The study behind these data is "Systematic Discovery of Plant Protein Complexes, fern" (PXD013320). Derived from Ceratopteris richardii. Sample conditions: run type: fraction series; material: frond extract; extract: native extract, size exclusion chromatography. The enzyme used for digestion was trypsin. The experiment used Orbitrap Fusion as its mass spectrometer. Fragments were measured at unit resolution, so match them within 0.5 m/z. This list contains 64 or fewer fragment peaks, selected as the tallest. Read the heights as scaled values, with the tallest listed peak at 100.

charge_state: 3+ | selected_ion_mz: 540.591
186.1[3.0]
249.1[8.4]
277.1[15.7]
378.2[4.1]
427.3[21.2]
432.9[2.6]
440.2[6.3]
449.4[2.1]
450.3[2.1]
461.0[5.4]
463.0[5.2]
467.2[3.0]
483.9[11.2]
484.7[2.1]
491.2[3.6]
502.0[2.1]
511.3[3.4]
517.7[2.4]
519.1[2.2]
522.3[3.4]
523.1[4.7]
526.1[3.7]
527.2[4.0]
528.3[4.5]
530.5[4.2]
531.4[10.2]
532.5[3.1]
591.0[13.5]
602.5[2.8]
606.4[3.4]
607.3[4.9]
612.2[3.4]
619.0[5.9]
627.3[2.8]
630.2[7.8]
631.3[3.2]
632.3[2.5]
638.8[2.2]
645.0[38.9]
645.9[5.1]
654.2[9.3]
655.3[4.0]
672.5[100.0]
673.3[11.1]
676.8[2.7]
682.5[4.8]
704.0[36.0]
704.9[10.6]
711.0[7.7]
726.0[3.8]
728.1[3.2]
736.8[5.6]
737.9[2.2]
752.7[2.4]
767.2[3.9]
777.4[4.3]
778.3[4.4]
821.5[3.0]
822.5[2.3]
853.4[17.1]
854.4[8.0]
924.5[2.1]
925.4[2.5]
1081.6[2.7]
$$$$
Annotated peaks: [(627.3, "y5+"), (853.4, "y7+"), (427.3, "y7++"), (483.9, "y8++"), (1081.6, "y9+"), (591.0, "y10++"), (672.5, "y11++"), (736.8, "y12++"), (277.1, "b2+"), (440.2, "b3+"), (654.2, "b5+"), (767.2, "b6+"), (249.1, "a2+"), (655.3, "b5+ iso1"), (854.4, "y7+ iso1")]
Possible identities:
1. FEYVDIPEDLHDK, 99%
PTMs: none
Calculated monoisotopic mass: 1618.7515 Da
Intensity explained: 46%
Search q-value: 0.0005
From protein: Elongation factor G, chloroplastic (KP509_04G106300, A0A8T2UVZ8)
Taxon: Ceratopteris richardii
Measured neutral mass: 1618.751 Da